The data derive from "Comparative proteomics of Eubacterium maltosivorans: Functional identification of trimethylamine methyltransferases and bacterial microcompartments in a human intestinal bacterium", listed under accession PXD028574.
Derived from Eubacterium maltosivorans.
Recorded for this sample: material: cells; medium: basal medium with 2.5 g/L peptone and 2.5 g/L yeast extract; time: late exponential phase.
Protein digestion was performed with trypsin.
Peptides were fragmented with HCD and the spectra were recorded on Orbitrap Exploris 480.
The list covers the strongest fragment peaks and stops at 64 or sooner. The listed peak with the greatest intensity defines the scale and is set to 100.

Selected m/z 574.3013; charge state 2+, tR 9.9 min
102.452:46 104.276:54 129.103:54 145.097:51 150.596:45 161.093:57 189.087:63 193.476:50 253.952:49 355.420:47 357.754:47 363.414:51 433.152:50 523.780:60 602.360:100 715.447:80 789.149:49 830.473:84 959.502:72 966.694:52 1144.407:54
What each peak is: 602.36: y5 | 715.45: y6 +I | 830.47: y7 +D | 959.50: y8 +E | 523.78: y9++ +S | 189.09: b2 +TS | 433.15: b4 +ED | 129.10: y1-H2O | 161.09: a2
Best candidate: TSEDIDALRK
Confidence: 0.99
Formula: C47H82N14O19
Theoretical neutral mass: 1146.5881 Da
Precursor mass error: -0.0 ppm
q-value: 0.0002
Protein match: Indole-3-glycerol phosphate synthase (trpC, A0A4P9C405)
Residues: 222-231
Protein's organism: Eubacterium maltosivorans
Neutral mass: 1146.588 Da